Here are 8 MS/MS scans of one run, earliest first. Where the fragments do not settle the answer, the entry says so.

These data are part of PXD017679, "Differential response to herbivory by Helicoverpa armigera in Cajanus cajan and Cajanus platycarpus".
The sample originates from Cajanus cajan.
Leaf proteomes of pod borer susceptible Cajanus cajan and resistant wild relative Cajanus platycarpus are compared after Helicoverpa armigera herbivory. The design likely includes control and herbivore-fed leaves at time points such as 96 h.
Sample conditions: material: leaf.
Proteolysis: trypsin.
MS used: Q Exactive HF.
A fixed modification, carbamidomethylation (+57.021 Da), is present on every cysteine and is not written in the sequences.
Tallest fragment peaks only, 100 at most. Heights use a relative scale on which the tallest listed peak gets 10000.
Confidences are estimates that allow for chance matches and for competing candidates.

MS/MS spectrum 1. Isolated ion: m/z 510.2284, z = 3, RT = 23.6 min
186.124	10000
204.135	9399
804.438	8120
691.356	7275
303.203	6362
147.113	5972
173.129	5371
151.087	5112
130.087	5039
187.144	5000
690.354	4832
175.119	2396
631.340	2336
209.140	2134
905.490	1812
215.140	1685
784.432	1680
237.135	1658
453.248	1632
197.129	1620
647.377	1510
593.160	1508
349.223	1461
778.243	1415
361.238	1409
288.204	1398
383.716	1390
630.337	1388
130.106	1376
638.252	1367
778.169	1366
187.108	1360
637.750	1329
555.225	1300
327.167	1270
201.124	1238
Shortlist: no peptide assigned

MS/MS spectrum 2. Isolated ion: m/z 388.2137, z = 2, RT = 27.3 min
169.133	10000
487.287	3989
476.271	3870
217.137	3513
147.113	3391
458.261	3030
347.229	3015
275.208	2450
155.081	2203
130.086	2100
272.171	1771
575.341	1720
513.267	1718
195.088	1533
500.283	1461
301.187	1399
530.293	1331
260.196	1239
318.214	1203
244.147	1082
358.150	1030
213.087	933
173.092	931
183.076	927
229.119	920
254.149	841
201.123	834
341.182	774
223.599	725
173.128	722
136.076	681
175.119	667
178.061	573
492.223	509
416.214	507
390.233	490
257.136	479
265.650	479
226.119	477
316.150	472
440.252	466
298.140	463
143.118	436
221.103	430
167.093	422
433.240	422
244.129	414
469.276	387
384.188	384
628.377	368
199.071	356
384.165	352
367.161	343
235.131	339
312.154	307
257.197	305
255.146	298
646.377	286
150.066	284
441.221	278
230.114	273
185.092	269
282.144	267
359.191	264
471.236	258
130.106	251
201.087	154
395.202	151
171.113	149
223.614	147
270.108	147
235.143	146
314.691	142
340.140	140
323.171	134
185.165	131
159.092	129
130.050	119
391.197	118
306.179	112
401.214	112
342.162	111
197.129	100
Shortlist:
1. EAVESLK, probability 95%
Peaks accounted for: 147.113 [y1], 260.196 [y2], 347.229 [y3], 476.271 [y4], 575.341 [y5], 646.377 [y6], 201.087 [b2], 130.086 [y1-NH3], 458.261 [y4-H2O], 314.691 [y6-H2O(2+)], 183.076 [b2-H2O], 282.144 [b3-H2O], 173.092 [a2], 298.140 [int. VES-H2O], 316.150 [int. VES]

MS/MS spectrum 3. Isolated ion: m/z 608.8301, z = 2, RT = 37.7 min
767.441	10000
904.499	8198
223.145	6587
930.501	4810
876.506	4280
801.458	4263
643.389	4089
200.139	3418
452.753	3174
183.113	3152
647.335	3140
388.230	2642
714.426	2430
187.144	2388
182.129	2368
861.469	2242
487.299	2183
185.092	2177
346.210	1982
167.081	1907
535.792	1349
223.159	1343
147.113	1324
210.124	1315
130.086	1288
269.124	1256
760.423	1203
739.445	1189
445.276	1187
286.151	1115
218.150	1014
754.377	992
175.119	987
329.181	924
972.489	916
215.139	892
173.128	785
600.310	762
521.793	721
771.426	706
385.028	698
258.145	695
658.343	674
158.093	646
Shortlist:
1. QVQTLSDVQAK, probability 99%
Peaks accounted for: 147.113 [y1], 218.150 [y2], 346.210 [y3], 445.276 [y4], 647.335 [y6], 760.423 [y7], 861.469 [y8], 130.086 [y1-NH3], 329.181 [y3-NH3], 535.792 [y10-H2O(2+)], 210.124 [b2-H2O], 754.377 [b7-H2O], 200.139 [a2], 600.310 [precursor-NH3(2+)]

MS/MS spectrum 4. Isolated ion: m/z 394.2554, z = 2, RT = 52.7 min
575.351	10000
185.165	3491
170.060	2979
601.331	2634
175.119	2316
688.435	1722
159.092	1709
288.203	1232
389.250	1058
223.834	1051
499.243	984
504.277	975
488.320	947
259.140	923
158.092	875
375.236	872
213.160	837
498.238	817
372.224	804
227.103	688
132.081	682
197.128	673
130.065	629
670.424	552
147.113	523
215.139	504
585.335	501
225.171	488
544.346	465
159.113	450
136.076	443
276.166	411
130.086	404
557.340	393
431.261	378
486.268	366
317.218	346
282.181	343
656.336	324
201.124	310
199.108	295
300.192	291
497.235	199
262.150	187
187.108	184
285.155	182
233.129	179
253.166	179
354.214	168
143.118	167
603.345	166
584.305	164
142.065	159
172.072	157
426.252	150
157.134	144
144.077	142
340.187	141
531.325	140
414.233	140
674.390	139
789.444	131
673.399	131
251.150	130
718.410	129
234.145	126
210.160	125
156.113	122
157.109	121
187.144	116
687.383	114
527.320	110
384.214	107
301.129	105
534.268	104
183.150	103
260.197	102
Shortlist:
1. VISTVLR, probability 45%
2. LVSSLLR, probability 25%
The fragments do not clearly separate these candidates.
Peaks accounted for for the leading candidate: 175.119 [y1], 288.203 [y2], 488.320 [y4], 575.351 [y5], 688.435 [y6], 213.160 [b2], 300.192 [b3], 157.109 [y1-H2O], 158.092 [y1-NH3], 557.340 [y5-H2O], 670.424 [y6-H2O], 282.181 [b3-H2O], 185.165 [a2], 201.124 [int. IS]

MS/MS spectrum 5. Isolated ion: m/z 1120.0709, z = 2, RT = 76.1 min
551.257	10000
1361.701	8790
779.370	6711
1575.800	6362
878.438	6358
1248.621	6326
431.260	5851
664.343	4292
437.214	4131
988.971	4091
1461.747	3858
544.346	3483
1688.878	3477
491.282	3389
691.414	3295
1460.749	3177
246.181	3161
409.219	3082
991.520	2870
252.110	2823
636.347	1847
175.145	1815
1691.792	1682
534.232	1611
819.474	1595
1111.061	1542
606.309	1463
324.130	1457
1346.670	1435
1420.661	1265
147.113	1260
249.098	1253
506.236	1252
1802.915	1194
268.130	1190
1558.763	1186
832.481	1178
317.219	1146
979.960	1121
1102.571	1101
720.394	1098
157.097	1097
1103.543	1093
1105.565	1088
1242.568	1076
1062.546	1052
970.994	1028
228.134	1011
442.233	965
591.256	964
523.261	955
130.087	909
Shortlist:
1. LTERNTYLEQLLLDM[Oxidation]QSR, probability 30%
Peaks accounted for: 878.438 [b7], 991.520 [b8], 1248.621 [b10], 1361.701 [b11], 1102.571 [b9-H2O], 1103.543 [b9-NH3], 1111.061 [precursor-H2O(2+)]

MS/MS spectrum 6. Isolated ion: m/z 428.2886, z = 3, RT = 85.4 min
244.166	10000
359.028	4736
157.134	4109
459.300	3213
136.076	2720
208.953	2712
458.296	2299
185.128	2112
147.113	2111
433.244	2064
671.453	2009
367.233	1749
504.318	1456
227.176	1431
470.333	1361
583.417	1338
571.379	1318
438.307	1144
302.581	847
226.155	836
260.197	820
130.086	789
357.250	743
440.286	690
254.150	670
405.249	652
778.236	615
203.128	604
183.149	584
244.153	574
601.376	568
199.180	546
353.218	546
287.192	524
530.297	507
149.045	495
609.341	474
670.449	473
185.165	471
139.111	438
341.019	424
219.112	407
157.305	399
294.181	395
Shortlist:
1. VKLYPVILLPK, probability 99%
Peaks accounted for: 147.113 [y1], 244.166 [y2], 357.250 [y3], 470.333 [y4], 583.417 [y5], 504.318 [b4], 601.376 [b5], 130.086 [y1-NH3], 226.155 [y2-H2O], 244.153 [b4-NH3(2+)], 405.249 [int. KLY], 136.076 [immonium Y]

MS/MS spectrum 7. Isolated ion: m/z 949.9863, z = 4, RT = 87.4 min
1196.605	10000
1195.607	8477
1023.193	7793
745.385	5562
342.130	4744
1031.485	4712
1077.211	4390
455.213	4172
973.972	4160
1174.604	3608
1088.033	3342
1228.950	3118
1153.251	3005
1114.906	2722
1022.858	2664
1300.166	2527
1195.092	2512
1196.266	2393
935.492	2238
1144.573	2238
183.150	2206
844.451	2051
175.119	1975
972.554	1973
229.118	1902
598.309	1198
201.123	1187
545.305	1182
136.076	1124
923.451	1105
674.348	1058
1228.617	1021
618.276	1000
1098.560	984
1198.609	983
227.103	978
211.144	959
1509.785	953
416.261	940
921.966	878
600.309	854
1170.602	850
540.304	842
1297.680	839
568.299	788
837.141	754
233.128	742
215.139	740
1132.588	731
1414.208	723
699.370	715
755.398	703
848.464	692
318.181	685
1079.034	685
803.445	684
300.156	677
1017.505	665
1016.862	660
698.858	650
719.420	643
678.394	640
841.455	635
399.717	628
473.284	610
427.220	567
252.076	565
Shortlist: no confident match

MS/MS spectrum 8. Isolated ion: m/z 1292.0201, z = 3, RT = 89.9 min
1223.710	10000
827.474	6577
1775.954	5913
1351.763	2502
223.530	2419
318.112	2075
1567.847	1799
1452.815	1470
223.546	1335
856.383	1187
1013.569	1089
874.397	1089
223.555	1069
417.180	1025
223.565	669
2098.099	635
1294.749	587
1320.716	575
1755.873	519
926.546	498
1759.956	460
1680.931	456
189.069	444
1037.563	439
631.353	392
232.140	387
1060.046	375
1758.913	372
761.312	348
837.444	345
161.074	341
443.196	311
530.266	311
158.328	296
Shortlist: none found